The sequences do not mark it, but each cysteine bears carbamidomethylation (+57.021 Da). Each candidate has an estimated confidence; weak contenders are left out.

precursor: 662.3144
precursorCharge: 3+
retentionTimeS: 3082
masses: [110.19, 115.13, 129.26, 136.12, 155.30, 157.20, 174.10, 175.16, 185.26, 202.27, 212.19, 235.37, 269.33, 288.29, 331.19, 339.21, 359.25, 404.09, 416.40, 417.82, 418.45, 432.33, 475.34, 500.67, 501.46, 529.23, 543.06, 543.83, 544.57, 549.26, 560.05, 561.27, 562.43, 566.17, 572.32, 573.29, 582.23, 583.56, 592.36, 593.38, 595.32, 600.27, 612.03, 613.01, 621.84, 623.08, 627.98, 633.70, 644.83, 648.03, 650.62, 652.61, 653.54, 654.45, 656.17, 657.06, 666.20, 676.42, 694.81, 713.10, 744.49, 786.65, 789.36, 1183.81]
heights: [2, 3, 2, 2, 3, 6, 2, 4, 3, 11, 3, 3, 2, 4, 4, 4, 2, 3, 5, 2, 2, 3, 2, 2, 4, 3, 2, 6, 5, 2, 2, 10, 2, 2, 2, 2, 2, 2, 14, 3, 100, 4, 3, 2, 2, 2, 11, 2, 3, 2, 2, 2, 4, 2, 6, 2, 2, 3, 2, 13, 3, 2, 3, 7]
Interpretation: SNPGGFGIAPHCLDEGTVR selected as M+1
Certainty: 85%
Runners-up: none found
Modified residues: only the fixed ones | Elemental formula: C84H130N26O28S | Share of listed intensity explained: 62% | Organism: Mus musculus
Fragment ions:
175.16: y1
432.33: y4
561.27: y5
676.42: y6
789.36: y7
1183.81: y10
592.36: y10++
627.98: y11++
713.10: y13++
595.32: y17+++
202.27: b2
157.20: y1-H2O
600.27: b7-NH3
656.17: prec-H2O+++
110.19: immonium H
562.43: y5 M+1

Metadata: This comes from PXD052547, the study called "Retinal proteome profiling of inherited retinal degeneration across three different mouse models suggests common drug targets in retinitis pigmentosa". Taxonomy: Mus musculus. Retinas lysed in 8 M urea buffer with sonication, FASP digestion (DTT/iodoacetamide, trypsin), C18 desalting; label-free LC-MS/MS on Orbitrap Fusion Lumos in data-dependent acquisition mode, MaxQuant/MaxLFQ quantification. The protease used was trypsin. Which instrument and fragmentation? Orbitrap Fusion Lumos and HCD. Fragment m/z values are accurate only to about 0.5.